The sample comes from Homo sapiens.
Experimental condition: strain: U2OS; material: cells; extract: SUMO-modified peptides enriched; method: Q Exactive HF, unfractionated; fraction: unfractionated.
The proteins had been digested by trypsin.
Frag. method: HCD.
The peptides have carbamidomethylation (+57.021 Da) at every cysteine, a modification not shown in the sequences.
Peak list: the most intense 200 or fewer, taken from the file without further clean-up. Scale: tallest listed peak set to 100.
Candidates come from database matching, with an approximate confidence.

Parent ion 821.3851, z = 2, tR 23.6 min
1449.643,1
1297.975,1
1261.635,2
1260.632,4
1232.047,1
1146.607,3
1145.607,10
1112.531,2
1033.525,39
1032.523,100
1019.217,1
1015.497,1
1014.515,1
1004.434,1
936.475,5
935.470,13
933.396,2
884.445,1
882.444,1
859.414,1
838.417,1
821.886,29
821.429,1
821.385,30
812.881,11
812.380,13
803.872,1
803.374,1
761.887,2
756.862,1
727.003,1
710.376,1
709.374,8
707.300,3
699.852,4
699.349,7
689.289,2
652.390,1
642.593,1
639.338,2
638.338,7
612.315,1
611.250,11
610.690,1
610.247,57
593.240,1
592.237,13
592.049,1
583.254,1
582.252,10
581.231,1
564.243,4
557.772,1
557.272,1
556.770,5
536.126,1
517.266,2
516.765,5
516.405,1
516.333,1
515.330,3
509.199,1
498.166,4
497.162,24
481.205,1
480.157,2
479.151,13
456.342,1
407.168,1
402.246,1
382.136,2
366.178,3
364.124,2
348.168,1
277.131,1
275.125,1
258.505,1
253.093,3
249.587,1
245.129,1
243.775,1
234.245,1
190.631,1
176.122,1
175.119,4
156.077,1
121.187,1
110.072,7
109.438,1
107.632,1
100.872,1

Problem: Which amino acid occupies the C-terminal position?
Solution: Arginine (R).

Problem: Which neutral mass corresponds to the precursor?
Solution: 1640.756 Da, calculated as (m/z − 1.00728) × 2.

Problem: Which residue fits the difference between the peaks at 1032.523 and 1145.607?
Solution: The spacing of 113.084 matches leucine or isoleucine (L/I), whose residue mass is 113.084.

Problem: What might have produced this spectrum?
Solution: EDHDLPPEAPQTHR
How sure: 99%
Other contenders: none close

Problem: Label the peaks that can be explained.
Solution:
110.07,imm. H
175.12,y1
176.12,y1 isotope
253.09,int DH
364.12,b3-H2O
366.18,int HDL
382.14,b3
479.15,b4-H2O
480.16,b4-H2O isotope
481.21,int DHDL
497.16,b4
498.17,b4 isotope
516.77,y9++
517.27,y9++ isotope
582.25,a5
583.25,a5 isotope
592.24,b5-H2O
593.24,b5-H2O isotope
610.25,b5
611.25,b5 isotope
638.34,y5
639.34,y5 isotope
689.29,b6-H2O
699.35,y12++
699.85,y12++ isotope
707.30,b6
709.37,y6
710.38,y6 isotope
756.86,y13++
812.38,precursor-H2O++
812.88,precursor-H2O++ isotope
821.39,precursor++
821.89,precursor++ isotope
838.42,y7
933.40,b8
935.47,y8
936.48,y8 isotope
1004.43,b9
1014.52,y9-H2O
1015.50,y9-NH3
1032.52,y9
1033.53,y9 isotope
1145.61,y10
1146.61,y10 isotope
1260.63,y11
1261.64,y11 isotope
1449.64,b13-H2O

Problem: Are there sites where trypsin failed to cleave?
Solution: The peptide contains none.

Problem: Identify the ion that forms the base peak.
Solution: Identity of m/z 1032.523: y9 - the last 9 residues (PPEAPQTHR), charge 1+.